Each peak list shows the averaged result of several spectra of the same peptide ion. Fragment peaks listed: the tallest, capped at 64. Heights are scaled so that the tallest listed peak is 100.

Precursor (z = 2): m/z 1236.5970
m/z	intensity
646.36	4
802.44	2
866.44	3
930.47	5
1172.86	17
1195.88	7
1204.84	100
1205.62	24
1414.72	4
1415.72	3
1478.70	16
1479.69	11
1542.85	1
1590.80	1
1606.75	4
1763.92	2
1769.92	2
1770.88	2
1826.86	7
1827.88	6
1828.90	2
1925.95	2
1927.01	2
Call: (itraq4)-M(ox)PSAVGYQPTLSTEM(ox)GTLQER
Certainty: 90%
Other possibilities: none
Mods: an iTRAQ 4-plex tag on the N-terminus, oxidation on M1 and oxidation on M15
Formula: C101[13C]3H170N27[15N]O37S2
Calculated monoisotopic mass: 2471.1794 Da
Matched intensity: 16%
Identified fragments:
y_13	1478.70
y_13 isotope	1479.69
y_14	1606.75
b_7	866.44
y_17	1925.95
y_17 isotope	1927.01

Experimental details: The biological material was derived from Arabidopsis thaliana. Fragmentation method: CID. Fragment m/z values are accurate only to about 0.5.